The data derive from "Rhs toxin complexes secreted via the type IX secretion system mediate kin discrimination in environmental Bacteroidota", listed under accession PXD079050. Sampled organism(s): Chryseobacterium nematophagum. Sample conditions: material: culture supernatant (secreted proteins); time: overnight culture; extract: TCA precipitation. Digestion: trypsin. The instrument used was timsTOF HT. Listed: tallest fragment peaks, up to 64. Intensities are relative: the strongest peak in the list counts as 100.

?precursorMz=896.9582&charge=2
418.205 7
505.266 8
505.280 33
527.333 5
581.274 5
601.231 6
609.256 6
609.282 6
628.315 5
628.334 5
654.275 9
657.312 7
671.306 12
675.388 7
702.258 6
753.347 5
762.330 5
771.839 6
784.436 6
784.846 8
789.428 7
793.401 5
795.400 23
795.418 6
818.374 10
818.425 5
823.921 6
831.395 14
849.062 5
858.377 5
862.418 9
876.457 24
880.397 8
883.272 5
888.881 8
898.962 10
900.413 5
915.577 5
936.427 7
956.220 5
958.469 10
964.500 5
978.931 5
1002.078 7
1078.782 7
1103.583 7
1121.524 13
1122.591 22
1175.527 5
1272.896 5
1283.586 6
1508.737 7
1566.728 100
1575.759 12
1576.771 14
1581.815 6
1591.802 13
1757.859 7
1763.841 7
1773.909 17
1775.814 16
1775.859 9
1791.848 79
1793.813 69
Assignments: 505.280 (y4); 654.275 (b6-NH3); 671.306 (b6); 675.388 (y6); 789.428 (y7); 818.374 (b7); 876.457 (y8); 900.413 (b8-NH3); 1122.591 (y10); 1175.527 (b11); 1575.759 (y14-NH3); 1576.771 (y14-NH3 isotope)
Best match: SINNNQFVSNGLPNFK
Match confidence: 90%
Competing matches: none in contention
Modified residues: none | Calculated mass: 1791.8904 Da | Mass error: +6.4 ppm | Share of listed intensity explained: 21% | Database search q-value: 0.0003 | Organism: Chryseobacterium nematophagum | Neutral mass: 1791.902 Da